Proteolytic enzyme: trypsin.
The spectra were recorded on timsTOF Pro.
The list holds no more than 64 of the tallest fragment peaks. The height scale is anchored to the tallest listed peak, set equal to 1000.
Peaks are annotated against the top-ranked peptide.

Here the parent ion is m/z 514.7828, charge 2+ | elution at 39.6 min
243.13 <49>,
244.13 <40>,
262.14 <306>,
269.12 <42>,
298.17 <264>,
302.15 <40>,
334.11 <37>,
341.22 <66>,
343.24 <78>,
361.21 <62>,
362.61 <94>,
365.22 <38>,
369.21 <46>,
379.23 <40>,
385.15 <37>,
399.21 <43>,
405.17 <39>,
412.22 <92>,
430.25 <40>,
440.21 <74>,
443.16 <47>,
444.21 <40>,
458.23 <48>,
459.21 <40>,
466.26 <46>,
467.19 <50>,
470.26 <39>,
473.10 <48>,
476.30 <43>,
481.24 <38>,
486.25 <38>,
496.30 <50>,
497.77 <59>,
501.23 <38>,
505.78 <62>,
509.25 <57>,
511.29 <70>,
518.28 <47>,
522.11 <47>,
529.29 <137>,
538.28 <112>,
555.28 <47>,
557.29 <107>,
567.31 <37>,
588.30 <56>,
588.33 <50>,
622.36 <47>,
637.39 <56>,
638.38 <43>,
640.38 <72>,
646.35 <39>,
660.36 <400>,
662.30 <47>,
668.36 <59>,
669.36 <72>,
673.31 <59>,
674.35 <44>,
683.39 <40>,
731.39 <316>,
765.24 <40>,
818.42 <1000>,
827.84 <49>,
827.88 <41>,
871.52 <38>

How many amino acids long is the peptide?
Peptide length = 10 residues.

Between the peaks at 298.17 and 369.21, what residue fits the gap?
The residue matching the gap of 71.04 is alanine (A), residue mass 71.04.

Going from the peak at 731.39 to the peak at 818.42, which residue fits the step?
Here the gap is 87.03, a match for serine (S) with its residue mass of 87.03.

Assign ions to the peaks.
y2+ +DK at 262.14, y3+ +V at 361.21, y6+ +GEL at 660.36, y7+ +A at 731.39, y8+ +S at 818.42, y9++ +I at 466.26, b3+ +PIS at 298.17, b4+ +A at 369.21, b6+ +GE at 555.28, b7+ +L at 668.36, y2-H2O+ at 244.13, precursor-H2O++ at 505.78

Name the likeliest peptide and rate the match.
PISAGELVDK
How sure: 0.99
Other contenders: none

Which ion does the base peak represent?
m/z 818.42 is identified as y8+, representing the last 8 residues (SAGELVDK), charge 1+.

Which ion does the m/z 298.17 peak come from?
Peak at m/z 298.17, assigned b3+: the first 3 residues (PIS), charge 1+.

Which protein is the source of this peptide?
Uncharacterized protein (CCNA_01929, A0A0H3C938), residues 6 to 15.